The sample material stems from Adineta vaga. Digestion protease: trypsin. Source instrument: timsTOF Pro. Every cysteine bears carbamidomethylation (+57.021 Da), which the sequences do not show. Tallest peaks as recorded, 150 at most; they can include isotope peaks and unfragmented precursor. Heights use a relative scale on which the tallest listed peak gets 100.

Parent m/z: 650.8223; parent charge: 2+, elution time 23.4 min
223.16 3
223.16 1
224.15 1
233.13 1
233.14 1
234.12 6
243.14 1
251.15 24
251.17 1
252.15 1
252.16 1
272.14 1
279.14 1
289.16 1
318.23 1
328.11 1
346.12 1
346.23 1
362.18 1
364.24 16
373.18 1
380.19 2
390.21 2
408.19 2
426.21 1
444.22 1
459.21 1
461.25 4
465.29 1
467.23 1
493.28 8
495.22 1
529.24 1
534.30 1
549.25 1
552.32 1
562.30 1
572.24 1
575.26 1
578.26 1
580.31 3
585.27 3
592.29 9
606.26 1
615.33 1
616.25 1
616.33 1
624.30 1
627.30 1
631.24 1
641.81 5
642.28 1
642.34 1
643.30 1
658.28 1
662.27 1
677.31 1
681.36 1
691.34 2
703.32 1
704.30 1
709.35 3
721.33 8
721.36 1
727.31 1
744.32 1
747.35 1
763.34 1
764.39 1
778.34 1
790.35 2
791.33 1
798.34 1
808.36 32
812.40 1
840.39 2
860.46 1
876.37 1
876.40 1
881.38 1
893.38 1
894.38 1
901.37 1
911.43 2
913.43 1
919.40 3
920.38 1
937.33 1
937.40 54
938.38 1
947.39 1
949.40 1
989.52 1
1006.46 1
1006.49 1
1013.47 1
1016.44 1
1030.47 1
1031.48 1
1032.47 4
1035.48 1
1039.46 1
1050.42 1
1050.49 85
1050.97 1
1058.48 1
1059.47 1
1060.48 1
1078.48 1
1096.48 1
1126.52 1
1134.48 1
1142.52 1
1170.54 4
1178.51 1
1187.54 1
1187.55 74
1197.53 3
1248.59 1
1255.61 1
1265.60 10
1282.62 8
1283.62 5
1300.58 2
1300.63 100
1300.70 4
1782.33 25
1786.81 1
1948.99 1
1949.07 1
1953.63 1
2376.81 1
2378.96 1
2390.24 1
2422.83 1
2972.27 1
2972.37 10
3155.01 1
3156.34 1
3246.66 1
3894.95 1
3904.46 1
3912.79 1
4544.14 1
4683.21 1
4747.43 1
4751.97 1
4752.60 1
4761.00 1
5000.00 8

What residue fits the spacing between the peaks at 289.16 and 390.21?
With a residue mass of 101.05, threonine (T) matches the gap of 101.05.

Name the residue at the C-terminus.
Residue: arginine (R).

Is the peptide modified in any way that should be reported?
No.

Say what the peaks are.
289.16 y2; 390.21 y3; 461.25 y4; 592.29 y5; 721.33 y6; 808.36 y7; 937.40 y8; 1050.49 y9; 1187.55 y10; 251.15 b2; 364.24 b3; 493.28 b4; 580.31 b5; 709.35 b6; 840.39 b7; 911.43 b8; 1126.52 b10; 272.14 y2-NH3; 373.18 y3-NH3; 444.22 y4-NH3; 575.26 y5-NH3; 703.32 y6-H2O; 704.30 y6-NH3; 790.35 y7-H2O; 791.33 y7-NH3; 919.40 y8-H2O; 920.38 y8-NH3; 1032.47 y9-H2O; 585.27 y10-H2O(2+); 233.14 b2-H2O; 346.23 b3-H2O; 562.30 b5-H2O; 691.34 b6-H2O; 223.16 a2; 465.29 a4; 681.36 a6; 812.40 a7; 641.81 parent-H2O(2+); 1300.63 parent; 243.14 int(LE); 328.11 int(ESE-H2O); 346.12 int(ESE); 362.18 int(HLE-H2O); 380.19 int(HLE); 459.21 int(LESE); 467.23 int(HLES)

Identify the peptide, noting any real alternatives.
LHLESEMATNR
Certainty: very high, 99%
Other candidates: none found